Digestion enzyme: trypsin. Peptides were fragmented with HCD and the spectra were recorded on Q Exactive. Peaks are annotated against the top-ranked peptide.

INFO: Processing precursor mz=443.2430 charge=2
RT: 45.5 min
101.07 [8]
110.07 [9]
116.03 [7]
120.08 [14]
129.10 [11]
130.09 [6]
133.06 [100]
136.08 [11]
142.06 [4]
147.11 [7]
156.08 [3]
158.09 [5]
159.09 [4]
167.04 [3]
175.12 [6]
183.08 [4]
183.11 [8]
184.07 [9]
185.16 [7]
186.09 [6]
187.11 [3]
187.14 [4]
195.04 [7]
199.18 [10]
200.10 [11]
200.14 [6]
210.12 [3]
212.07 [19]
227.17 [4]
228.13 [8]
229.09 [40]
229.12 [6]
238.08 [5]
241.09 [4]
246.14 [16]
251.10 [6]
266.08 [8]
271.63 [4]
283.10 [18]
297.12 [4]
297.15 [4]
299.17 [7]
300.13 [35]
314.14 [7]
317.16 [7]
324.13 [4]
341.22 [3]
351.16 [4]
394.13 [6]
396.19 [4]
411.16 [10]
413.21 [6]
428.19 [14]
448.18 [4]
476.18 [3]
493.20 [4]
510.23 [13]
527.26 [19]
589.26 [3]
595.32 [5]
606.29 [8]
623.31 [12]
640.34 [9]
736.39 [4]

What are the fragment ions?
* 133.06 = y1 +N
* 246.14 = y2 +I
* 229.09 = b2 +NN
* 300.13 = b3 +A
* 428.19 = b4 +Q
* 527.26 = b5 +V
* 640.34 = b6 +L
* 116.03 = y1-NH3
* 228.13 = y2-H2O
* 229.12 = y2-NH3
* 341.22 = y3-H2O
* 212.07 = b2-NH3
* 283.10 = b3-NH3
* 411.16 = b4-NH3
* 510.23 = b5-NH3
* 623.31 = b6-NH3
* 736.39 = b7-NH3
* 158.09 = internal NA-CO
* 186.09 = internal NA
* 199.18 = internal LI-CO
* 200.10 = internal AQ
* 227.17 = internal LI
* 299.17 = internal AQV
* 314.14 = internal NAQ
* 413.21 = internal NAQV
* 101.07 = imm(Q)

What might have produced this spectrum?
NNAQVLIN, probability 0.99